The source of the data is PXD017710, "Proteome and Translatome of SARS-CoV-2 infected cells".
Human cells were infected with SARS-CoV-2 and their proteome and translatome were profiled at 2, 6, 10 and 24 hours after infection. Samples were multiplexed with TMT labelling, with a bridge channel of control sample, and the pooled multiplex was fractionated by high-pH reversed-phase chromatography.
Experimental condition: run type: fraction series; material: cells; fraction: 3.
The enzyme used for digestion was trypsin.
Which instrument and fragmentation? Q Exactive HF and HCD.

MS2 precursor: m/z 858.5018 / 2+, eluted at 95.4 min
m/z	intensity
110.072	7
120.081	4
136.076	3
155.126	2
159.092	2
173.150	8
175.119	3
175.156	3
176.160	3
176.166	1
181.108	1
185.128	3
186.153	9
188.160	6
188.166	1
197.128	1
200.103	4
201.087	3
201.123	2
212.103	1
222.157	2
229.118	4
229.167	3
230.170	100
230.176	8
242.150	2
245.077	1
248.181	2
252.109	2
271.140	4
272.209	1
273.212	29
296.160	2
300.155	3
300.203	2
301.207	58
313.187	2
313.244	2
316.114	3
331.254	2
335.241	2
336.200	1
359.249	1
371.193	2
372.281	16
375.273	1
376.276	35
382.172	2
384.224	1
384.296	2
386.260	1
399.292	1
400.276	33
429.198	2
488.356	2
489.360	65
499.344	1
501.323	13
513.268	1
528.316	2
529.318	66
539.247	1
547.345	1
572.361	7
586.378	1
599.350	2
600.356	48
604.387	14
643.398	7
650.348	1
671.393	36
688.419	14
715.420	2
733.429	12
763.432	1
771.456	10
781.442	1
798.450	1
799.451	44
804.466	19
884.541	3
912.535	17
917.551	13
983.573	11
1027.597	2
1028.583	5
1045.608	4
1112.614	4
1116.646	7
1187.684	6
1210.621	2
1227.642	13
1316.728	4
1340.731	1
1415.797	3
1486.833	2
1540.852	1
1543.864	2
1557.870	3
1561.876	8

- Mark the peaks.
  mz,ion
185.128,internal LA
200.103,internal AQ
201.087,internal EA
201.123,internal VE-CO
229.118,internal VE
230.170,tag ion
242.150,internal QL
245.077,internal ED
271.140,internal AAQ
273.212,a1
300.155,internal VEA
301.207,b1
313.187,internal AQL
316.114,internal AED
359.249,y1-NH3
371.193,internal VEAA
372.281,a2
376.276,y1
384.224,internal AAQL
400.276,b2
429.198,internal LAED
489.360,y2
501.323,a3
529.318,b3
572.361,a4
586.378,y3-H2O
600.356,b4
604.387,y3
643.398,a5
650.348,y10-NH3++
671.393,b5
715.420,y4-H2O
733.429,y4
771.456,a6
781.442,b6-H2O
799.451,b6
804.466,y5
884.541,a7
912.535,b7
917.551,y6
983.573,b8
1027.597,y7-H2O
1028.583,y7-NH3
1045.608,y7
1112.614,b9
1116.646,y8
1187.684,y9
1210.621,b10-NH3
1227.642,b10
1316.728,y10
1340.731,b11
1415.797,y11

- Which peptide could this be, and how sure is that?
  (tmt)-AVEAAQLAEDLK(tmt), probability 0.99

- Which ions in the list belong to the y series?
  y1, y2, y3, y4, y5, y6, y7, y8, y9, y10 and y11.

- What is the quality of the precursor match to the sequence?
  The calculated m/z equals 858.5008; accordingly, the error equals +1.1 ppm.

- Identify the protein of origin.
  E3 ubiquitin-protein ligase BRE1B (RNF40, O75150), residues 863 to 874.

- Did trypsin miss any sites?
  None present.